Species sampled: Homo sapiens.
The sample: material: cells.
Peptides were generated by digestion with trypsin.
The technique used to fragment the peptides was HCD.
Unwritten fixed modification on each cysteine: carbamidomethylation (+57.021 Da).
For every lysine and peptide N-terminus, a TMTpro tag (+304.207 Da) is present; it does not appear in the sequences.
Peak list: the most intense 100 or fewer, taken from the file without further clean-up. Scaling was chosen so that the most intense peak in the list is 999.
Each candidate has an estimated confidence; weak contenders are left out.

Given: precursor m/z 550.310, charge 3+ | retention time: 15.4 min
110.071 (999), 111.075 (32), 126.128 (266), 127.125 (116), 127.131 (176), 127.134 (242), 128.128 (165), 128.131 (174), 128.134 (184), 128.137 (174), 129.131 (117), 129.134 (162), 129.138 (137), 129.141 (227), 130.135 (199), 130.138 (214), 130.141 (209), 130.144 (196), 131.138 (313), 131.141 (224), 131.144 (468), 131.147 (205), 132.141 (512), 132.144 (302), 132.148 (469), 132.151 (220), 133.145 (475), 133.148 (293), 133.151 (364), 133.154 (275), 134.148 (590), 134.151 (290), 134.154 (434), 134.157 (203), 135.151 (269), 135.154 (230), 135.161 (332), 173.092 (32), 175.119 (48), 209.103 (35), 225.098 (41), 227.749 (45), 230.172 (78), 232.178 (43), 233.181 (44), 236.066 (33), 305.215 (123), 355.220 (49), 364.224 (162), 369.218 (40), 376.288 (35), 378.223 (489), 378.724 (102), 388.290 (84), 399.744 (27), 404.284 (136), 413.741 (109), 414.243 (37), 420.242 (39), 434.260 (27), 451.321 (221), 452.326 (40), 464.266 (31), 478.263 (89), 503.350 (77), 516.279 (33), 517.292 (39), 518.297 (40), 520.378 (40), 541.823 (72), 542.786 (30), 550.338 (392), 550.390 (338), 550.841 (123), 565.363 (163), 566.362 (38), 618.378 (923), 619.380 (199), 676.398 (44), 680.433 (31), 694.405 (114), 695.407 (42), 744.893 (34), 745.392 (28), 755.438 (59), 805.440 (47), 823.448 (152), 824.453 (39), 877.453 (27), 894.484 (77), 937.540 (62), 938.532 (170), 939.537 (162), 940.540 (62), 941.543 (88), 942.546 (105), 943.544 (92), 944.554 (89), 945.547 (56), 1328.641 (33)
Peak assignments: 110.071 immonium H | 111.075 immonium H isotope | 126.128 reporter | 127.125 reporter | 127.131 reporter | 127.134 reporter | 128.128 reporter | 128.131 reporter | 128.134 reporter | 128.137 reporter | 129.131 reporter | 129.134 reporter | 129.138 reporter | 129.141 reporter | 130.135 reporter | 130.138 reporter | 130.141 reporter | 130.144 reporter | 131.138 reporter | 131.141 reporter | 131.144 reporter | 131.147 reporter | 132.141 reporter | 132.144 reporter | 132.148 reporter | 132.151 reporter | 133.145 reporter | 133.148 reporter | 133.151 reporter | 133.154 reporter | 134.148 reporter | 134.151 reporter | 134.154 reporter | 134.157 reporter | 135.151 reporter | 135.154 reporter | 135.161 reporter | 209.103 int HA | 305.215 whole tag | 369.218 b4-18^2 | 376.288 a1 | 378.223 b4^2 | 378.724 b4^2 isotope | 404.284 b1 | 413.741 b5^2 | 414.243 b5^2 isotope | 451.321 y1 | 452.326 y1 isotope | 478.263 b6^2 | 503.350 b2 | 516.279 y6^2 | 542.786 b7^2 | 565.363 y2 | 566.362 y2 isotope | 618.378 b3 | 619.380 b3 isotope | 676.398 y3-18 | 694.405 y3 | 695.407 y3 isotope | 755.438 b4 | 805.440 y4-18 | 823.448 y4 | 824.453 y4 isotope | 877.453 y5-17 | 894.484 y5
Top hit: VVDHAEENK
Estimated confidence: 99%
Molecular formula: C59[13C]14H119N15[15N]4O23 | Theoretical neutral mass: 1647.9077 Da | Matched intensity: 83% | Bonds covered: 8 of 8 | Protein match: Rho GTPase-activating protein 29 (ARHGAP29, Q52LW3) | Observed mass: 1647.908 Da